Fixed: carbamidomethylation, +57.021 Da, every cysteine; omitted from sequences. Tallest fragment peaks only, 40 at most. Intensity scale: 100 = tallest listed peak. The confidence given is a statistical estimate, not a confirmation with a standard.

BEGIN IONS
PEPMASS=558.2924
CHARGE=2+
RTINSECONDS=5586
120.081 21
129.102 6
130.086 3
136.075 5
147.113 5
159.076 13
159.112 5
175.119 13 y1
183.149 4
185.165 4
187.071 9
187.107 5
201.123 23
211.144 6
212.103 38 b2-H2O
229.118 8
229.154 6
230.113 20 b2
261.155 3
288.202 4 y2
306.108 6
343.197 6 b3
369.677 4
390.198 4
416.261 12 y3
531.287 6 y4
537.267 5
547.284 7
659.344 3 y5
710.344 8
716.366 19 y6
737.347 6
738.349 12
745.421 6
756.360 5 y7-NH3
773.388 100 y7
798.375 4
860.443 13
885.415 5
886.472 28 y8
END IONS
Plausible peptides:
* [+43.0058]-SVLGGQDQLR 99%
PTMs: carbamylation on the N-terminus
Elemental formula: C45H78N16O17
Calculated monoisotopic mass: 1114.5731 Da
Explained intensity: 55%
Organism: Homo sapiens
Neutral mass: 1114.570 Da
Order not shown by the fragments: S1-V2

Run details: Taxonomy: Homo sapiens. Protein digestion was performed with trypsin. Note that fragmentation was by HCD.